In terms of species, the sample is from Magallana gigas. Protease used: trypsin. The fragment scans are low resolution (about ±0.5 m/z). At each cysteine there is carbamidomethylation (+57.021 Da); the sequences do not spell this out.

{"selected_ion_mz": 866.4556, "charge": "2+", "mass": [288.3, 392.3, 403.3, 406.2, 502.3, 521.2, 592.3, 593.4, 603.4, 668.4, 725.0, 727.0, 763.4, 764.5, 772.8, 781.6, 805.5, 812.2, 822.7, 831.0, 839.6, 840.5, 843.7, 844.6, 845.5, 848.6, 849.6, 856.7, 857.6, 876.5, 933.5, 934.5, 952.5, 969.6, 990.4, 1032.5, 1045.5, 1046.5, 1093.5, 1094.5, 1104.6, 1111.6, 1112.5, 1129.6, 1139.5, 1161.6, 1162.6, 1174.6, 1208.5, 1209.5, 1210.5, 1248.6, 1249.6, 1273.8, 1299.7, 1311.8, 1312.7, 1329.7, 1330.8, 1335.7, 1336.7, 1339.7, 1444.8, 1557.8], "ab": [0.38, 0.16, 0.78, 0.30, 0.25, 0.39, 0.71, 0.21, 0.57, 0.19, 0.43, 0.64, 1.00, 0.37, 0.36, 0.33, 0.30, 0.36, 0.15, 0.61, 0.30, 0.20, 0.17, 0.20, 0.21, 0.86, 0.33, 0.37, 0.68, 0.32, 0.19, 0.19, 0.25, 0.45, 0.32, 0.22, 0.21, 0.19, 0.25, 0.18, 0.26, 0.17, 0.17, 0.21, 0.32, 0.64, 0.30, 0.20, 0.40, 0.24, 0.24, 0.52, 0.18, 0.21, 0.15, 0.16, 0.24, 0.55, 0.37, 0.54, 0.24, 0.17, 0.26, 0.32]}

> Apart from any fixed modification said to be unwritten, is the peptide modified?
No.

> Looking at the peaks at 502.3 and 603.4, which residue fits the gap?
gap=101.1; residue=threonine (T); residue mass=101.0

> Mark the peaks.
mz,ion
288.3,y2 +IR
403.3,y3 +D
502.3,y4 +V
603.4,y5 +T
763.4,y6 +C
876.5,y7 +L
990.4,y8 +N
1104.6,y9 +N
1161.6,y10 +G
1248.6,y11 +S
1335.7,y12 +S
668.4,y12++
725.0,y13++ +L
781.6,y14++ +I
969.6,b10
1129.6,b11 +C
1329.7,b13 +TV
1444.8,b14 +D
1557.8,b15 +I
952.5,b10-NH3
1111.6,b11-H2O
1112.5,b11-NH3
1312.7,b13-NH3
857.6,precursor-H2O++
764.5,y6 M+1
1162.6,y10 M+1
1249.6,y11 M+1
1330.8,b13 M+1
1336.7,y12 M+1

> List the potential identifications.
GIILSSGNNLCTVDIR, 0.99

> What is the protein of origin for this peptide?
EGF-like domain-containing protein (A0A8W8KVB9), residues 348 to 363; it is shared, with other genes numbering 6.

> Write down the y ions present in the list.
y2, y3, y4, y5, y6, y7, y8, y9, y10, y11, y12, y13 and y14.